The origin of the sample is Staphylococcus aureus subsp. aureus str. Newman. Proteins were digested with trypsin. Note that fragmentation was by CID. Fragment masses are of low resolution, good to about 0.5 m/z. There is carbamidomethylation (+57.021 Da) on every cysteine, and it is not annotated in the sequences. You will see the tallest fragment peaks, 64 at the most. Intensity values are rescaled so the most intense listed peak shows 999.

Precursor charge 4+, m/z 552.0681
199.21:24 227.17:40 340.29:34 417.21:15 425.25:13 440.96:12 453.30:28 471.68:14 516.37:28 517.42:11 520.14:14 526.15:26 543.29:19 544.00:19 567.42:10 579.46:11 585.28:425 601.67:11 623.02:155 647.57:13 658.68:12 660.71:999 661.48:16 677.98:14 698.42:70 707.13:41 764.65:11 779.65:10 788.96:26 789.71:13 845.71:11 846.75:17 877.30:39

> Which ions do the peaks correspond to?
660.71 (y17^3), 585.28 (y15^3), 623.02 (y16^3), 707.13 (y12^2), 227.17 (b2), 877.30 (y15^2), 340.29 (b3), 453.30 (b4), 516.37 (y4), 788.96 (b14^2), 199.21 (a2), 517.42 (y4 isotope)

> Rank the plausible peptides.
ILLIPKDPNDDKDVIVEIR - 0.99

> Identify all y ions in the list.
y4, y12, y15, y16 and y17.

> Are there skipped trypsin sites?
Missed cleavage count: 2; located after K6 and K12.

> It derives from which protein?
Peptide chain release factor 1 (prfA, A6QIW2), residues 97 to 115.

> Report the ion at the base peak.
m/z: 660.71 | Ion: y17^3 | Description: the last 17 residues (LIPKDPNDDKDVIVEIR), charge 3+